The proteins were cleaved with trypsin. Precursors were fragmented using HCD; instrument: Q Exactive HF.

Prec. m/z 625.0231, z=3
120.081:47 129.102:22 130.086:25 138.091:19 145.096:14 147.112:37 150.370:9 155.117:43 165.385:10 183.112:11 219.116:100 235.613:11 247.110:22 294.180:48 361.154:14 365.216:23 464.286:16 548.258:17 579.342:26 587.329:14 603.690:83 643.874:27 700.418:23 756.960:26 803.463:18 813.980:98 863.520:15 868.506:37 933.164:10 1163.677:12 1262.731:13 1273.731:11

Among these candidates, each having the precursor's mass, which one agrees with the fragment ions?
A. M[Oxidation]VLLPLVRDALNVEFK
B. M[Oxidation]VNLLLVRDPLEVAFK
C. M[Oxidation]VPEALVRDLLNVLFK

The answer is M[Oxidation]VNLLLVRDPLEVAFK, option B. The number of matched b and y ions is 5 for A, 12 for B and 5 for C.

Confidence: 99%
Interpreted peaks:
mz,ion
120.08,Imm-F
129.10,y_1-H2O
130.09,y_1-NH3
147.11,y_1
183.11,y_3 2+
219.12,a_2
247.11,b_2
294.18,y_2
361.15,b_3
365.22,y_3
464.29,y_4
603.69,p-CH4SO 3+
643.87,y_11 2+
756.96,y_13 2+
803.46,y_7
813.98,y_14 2+
863.52,y_15 2+
1262.73,b_11-H2O